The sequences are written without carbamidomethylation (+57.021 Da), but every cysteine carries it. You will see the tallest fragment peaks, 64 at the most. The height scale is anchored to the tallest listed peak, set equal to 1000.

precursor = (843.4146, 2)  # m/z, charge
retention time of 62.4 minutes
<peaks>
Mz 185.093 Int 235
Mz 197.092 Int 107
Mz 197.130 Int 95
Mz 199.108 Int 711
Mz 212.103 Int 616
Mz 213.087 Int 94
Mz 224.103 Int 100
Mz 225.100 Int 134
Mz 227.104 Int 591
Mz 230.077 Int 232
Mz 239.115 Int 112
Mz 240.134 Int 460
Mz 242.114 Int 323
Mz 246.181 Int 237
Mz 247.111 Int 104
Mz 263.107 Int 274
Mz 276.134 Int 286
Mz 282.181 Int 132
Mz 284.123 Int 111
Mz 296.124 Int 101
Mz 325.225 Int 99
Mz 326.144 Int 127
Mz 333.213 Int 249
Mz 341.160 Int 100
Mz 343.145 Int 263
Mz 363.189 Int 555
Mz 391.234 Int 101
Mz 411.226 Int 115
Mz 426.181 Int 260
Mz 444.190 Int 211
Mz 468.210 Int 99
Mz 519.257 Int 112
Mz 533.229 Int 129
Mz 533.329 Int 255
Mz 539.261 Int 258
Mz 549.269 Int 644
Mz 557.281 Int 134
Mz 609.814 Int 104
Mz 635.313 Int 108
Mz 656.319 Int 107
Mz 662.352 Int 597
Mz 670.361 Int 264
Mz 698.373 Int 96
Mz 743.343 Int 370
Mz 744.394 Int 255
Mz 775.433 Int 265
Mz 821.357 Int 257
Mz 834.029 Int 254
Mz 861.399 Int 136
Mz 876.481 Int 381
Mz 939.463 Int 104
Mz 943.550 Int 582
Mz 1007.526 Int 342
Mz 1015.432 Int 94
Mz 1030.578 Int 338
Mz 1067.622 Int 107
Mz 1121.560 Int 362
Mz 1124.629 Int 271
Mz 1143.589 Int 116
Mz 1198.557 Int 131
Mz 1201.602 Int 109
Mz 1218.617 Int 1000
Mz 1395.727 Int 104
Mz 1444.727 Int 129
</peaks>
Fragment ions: {"363.189": "y3", "549.269": "y4", "662.352": "y5", "775.433": "y6", "876.481": "y7", "1007.526": "y8", "1121.560": "y9", "1218.617": "y10", "609.814": "y10++", "1444.727": "y12", "242.114": "b3", "468.210": "b5", "1201.602": "y10-NH3", "224.103": "b3-H2O", "343.145": "internal PNM", "444.190": "internal PNMT", "670.361": "internal PNMTIL"}
Suggested sequence: GPSPEPNMTILWSEK
Certainty: confident, 99%
Modified residues: none | Molecular formula: C75H116N18O24S | Calculated monoisotopic mass: 1684.8131 Da | Mass error: +0.9 ppm | Explained intensity: 36% | Cleavages seen: 9 of 14 | Termini: one end was not made by the enzyme

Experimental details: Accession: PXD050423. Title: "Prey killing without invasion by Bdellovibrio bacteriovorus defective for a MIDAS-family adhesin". Experimental condition: organism: Escherichia coli prey with Bdellovibrio bacteriovorus predator; strain: B. bacteriovorus HD100 Δbd0875 on E. coli S17-1; material: empty bdelloplasts enriched by Percoll gradient; genotype: predator deletion of bd0875 (MIDAS adhesin). Cleavage enzyme: trypsin. The measurements used Q Exactive as the mass spectrometer and HCD for fragmentation.